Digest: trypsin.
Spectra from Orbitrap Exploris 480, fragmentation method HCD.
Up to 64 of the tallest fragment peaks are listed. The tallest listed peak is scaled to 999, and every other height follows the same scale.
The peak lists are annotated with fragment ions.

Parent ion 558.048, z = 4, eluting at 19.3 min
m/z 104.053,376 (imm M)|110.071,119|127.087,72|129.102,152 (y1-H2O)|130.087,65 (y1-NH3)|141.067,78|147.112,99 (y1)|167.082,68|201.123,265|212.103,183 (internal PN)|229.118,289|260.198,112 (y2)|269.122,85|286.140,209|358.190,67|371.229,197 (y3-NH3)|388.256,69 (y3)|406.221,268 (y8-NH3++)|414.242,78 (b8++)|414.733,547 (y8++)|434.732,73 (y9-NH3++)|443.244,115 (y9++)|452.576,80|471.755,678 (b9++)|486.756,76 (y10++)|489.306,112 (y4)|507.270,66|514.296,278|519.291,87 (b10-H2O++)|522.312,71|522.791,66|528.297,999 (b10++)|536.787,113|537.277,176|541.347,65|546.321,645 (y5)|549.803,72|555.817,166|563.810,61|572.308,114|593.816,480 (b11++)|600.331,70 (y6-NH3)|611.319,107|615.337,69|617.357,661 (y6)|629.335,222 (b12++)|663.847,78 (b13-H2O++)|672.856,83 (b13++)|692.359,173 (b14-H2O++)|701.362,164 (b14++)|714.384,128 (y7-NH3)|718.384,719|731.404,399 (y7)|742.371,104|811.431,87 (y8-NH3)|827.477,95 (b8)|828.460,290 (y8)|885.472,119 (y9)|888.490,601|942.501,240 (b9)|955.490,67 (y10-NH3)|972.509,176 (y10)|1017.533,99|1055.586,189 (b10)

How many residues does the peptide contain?
A total of 22 residues.

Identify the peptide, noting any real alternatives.
* TTKRPSGVDIMASGPNAGTQLK 99%
Probable co-eluting peptide: VEGITASNLGR (2+, m/z 558.80): b2 229.118, b3 286.140, y7 718.384, y9 888.490, y10 1017.533